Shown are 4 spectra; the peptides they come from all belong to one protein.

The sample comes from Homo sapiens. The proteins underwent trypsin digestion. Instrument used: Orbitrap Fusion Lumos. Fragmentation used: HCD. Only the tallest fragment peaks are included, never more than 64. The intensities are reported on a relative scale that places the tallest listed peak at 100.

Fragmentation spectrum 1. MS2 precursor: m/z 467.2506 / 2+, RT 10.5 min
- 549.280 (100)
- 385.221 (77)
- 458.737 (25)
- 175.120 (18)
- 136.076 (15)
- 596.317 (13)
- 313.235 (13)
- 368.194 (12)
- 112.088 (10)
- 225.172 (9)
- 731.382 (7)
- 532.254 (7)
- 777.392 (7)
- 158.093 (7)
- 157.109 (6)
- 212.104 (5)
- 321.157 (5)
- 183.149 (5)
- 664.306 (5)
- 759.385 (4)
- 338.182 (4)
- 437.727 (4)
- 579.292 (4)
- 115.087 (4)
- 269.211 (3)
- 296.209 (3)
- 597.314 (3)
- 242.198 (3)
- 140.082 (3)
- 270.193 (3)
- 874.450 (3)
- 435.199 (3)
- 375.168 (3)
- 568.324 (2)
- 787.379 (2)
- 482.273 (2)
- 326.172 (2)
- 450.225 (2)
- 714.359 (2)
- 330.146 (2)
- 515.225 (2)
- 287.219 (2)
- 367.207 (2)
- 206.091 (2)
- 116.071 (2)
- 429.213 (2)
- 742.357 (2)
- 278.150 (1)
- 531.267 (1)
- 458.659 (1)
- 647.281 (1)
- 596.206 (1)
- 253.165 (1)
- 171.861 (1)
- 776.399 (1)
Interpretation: RIDPNYR (99%)
Peak identities:
- 112.088: R-NH3 immonium
- 136.076: Y immonium
- 157.109: y1-H2O
- 158.093: y1-NH3
- 175.120: y1
- 212.104: int(PN)
- 242.198: a2
- 253.165: b2-NH3
- 270.193: b2
- 321.157: y2-NH3
- 326.172: int(IDP)
- 338.182: y2
- 367.207: b3-H2O
- 368.194: b3-NH3
- 375.168: int(PNY)
- 385.221: b3
- 435.199: y3-NH3
- 458.737: precursor-NH3^2
- 482.273: b4
- 531.267: y4-H2O
- 532.254: y4-NH3
- 549.280: y4
- 568.324: a5
- 579.292: b5-NH3
- 596.317: b5
- 647.281: y5-NH3
- 664.306: y5
- 731.382: a6
- 742.357: b6-NH3
- 759.385: b6
- 777.392: y6

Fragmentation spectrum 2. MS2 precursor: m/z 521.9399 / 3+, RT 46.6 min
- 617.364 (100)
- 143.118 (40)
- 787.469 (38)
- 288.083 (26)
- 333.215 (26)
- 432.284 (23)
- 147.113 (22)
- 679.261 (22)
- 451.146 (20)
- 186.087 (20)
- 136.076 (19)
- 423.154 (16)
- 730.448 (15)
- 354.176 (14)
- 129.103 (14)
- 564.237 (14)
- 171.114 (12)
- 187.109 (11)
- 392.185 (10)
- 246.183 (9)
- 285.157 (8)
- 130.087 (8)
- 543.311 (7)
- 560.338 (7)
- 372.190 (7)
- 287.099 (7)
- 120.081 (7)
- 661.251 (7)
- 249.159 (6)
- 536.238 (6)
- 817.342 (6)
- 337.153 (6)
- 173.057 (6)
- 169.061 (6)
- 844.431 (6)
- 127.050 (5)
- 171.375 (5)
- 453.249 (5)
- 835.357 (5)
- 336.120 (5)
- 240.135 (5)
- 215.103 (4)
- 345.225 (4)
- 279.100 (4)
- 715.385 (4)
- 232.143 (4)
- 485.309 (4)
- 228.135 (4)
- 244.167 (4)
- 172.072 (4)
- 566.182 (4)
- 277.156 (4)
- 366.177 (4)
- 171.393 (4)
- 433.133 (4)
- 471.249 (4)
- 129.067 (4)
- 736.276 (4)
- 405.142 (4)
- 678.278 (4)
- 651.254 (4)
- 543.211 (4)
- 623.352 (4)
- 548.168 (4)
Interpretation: NGDYLDVGIGQVSVK (99%)
Peak identities:
- 129.103: y1-H2O
- 130.087: y1-NH3
- 136.076: Y immonium
- 143.118: int(GI-CO)
- 147.113: y1
- 171.114: int(GI)
- 172.072: b2
- 173.057: int(GD)
- 186.087: int(GQ)
- 187.109: int(VS)
- 215.103: int(DV)
- 228.135: int(QV)
- 246.183: y2
- 249.159: int(YL-CO)
- 277.156: int(YL)
- 279.100: int(DY)
- 285.157: int(GQV)
- 287.099: b3
- 333.215: y3
- 336.120: int(GDY)
- 372.190: int(GQVS)
- 392.185: int(DYL)
- 432.284: y4
- 433.133: b4-NH3
- 543.311: y5-NH3
- 560.338: y5
- 617.364: y6
- 661.251: b6-NH3
- 678.278: b6
- 730.448: y7
- 787.469: y8
- 817.342: b8-NH3

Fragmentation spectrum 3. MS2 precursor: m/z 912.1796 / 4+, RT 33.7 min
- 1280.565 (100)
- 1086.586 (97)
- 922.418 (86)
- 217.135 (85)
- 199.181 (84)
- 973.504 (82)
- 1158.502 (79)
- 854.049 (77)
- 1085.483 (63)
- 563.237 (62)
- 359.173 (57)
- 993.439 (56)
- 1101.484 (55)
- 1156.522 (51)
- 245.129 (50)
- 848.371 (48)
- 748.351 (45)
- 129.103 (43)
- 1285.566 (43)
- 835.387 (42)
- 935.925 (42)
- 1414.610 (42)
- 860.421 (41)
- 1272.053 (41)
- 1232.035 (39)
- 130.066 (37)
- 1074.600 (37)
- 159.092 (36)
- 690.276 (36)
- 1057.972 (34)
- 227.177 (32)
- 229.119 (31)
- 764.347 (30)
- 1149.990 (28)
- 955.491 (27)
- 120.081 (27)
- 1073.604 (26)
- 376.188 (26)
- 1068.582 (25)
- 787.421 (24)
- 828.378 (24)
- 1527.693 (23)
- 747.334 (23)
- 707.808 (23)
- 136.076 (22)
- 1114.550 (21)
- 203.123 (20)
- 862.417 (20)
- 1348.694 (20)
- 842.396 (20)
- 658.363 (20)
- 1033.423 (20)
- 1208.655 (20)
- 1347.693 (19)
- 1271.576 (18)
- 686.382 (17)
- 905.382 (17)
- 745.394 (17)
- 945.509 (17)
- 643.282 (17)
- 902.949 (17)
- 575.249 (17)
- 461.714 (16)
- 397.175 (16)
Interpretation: IIDSKETWIPFNSEDSQQLEEAYSSGKGC[Carbamidomethyl]NGR (99%)
Peak identities:
- 120.081: F immonium
- 136.076: Y immonium
- 159.092: W immonium
- 199.181: a2
- 217.135: int(PF-CO)
- 227.177: b2
- 229.119: int(ID)
- 245.129: int(PF)
- 359.173: int(PFN)
- 461.714: y9^2
- 563.237: y5
- 575.249: int(PFNSE)
- 643.282: y12^2
- 686.382: b6
- 690.276: int(PFNSED)
- 707.808: y13^2
- 748.351: y7
- 764.347: y14^2
- 787.421: b7
- 828.378: y15^2
- 835.387: y8
- 854.049: y23^3
- 905.382: y9-NH3
- 922.418: y9
- 935.925: y17^2
- 945.509: a8
- 955.491: b8-H2O
- 973.504: b8
- 993.439: y18^2
- 1057.972: y19^2
- 1068.582: b9-H2O
- 1085.483: y10
- 1086.586: b9
- 1101.484: y20^2
- 1149.990: y21-NH3^2
- 1156.522: y11
- 1158.502: y21^2
- 1232.035: y22^2
- 1272.053: y23-NH3^2
- 1280.565: y23^2
- 1285.566: y12
- 1414.610: y13
- 1527.693: y14

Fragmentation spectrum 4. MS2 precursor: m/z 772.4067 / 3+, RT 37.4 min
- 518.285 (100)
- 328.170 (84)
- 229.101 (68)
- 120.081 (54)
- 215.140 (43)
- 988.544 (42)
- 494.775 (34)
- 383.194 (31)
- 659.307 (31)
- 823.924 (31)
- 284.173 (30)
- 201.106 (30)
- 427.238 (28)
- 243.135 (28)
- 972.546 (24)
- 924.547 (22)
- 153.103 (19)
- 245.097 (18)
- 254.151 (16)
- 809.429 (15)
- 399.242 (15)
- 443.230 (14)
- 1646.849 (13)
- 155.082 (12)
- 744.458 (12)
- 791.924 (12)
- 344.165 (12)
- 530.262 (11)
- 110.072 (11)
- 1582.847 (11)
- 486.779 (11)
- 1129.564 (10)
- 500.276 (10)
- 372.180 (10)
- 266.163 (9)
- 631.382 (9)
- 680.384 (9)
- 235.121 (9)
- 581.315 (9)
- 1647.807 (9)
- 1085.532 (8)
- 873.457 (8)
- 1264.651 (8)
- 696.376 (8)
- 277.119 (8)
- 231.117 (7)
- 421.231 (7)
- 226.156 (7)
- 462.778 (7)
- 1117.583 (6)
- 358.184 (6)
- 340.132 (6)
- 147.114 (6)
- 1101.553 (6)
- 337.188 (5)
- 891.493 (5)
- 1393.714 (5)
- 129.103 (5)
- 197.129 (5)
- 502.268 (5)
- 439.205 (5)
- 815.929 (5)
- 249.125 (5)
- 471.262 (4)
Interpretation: IEPMVVPGVEFEPM[Oxidation]LIPHHK (99%)
Peak identities:
- 110.072: H immonium
- 120.081: F immonium
- 129.103: y1-H2O
- 147.114: y1
- 155.082: int(PG)
- 197.129: int(VP)
- 201.106: int(PM-CO)
- 215.140: a2
- 229.101: int(PM)
- 231.117: int(MV)
- 235.121: int(PH)
- 243.135: b2
- 245.097: int(PM[Oxidation])
- 249.125: int(EF-CO)
- 254.151: int(VPG)
- 266.163: y2-H2O
- 277.119: int(EF)
- 284.173: y2
- 328.170: int(PMV)
- 358.184: int(PM[Oxidation]L)
- 372.180: int(PHH)
- 383.194: int(PGVE)
- 421.231: y3
- 427.238: int(PMVV)
- 462.778: y8-CH4SO^2
- 471.262: int(PM[Oxidation]LI)
- 494.775: y8^2
- 500.276: y4-H2O
- 518.285: y4
- 530.262: int(PGVEF)
- 581.315: int(PMVVPG)
- 659.307: int(PGVEFE)
- 744.458: y6
- 791.924: y14-CH4SO^2
- 823.924: y14^2
- 873.457: y15^2
- 891.493: y7
- 924.547: y8-CH4SO
- 988.544: y8
- 1101.553: y19^2
- 1117.583: y9
- 1264.651: y10
- 1393.714: y11
- 1582.847: y14-CH4SO
- 1646.849: y14

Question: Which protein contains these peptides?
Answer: Triacylglycerol hydrolase DDHD2 (DDHD2, O94830).

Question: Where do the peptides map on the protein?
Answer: IIDSKETWIPFNSEDSQQLEEAYSSGKGCNGR (49-80), NGDYLDVGIGQVSVK (477-491), RIDPNYR (520-526), IEPMVVPGVEFEPMLIPHHK (547-566).

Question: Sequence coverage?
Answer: Out of 711 residues, 74; that is 10%.